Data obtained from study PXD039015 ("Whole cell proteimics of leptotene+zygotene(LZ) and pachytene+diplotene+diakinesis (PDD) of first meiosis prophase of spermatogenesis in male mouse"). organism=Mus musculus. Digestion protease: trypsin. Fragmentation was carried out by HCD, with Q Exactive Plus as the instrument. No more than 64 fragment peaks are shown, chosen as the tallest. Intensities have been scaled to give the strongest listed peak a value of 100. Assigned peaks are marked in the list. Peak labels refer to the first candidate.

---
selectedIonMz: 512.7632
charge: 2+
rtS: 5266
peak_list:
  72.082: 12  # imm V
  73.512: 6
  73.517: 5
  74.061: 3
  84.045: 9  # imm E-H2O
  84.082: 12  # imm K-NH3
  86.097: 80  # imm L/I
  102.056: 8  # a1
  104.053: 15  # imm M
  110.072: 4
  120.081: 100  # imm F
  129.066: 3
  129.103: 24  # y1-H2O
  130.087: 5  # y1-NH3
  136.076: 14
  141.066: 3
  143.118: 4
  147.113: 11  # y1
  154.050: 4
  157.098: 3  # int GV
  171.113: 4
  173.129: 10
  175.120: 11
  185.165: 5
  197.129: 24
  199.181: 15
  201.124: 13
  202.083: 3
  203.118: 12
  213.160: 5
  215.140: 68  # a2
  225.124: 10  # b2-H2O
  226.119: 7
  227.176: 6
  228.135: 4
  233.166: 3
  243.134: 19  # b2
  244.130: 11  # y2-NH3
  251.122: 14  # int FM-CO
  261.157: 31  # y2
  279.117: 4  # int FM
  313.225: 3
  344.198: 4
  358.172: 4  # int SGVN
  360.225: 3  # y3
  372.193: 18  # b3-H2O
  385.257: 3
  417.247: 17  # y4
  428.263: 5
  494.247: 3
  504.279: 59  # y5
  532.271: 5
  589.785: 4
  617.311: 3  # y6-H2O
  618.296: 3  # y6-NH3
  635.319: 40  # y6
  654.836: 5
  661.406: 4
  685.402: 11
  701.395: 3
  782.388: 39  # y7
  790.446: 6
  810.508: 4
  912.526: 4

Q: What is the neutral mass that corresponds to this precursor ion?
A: M = (m/z − 1.00728) × 2 = 1023.512 Da.

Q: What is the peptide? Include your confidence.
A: {"ELFMSGVNK": "almost certain"}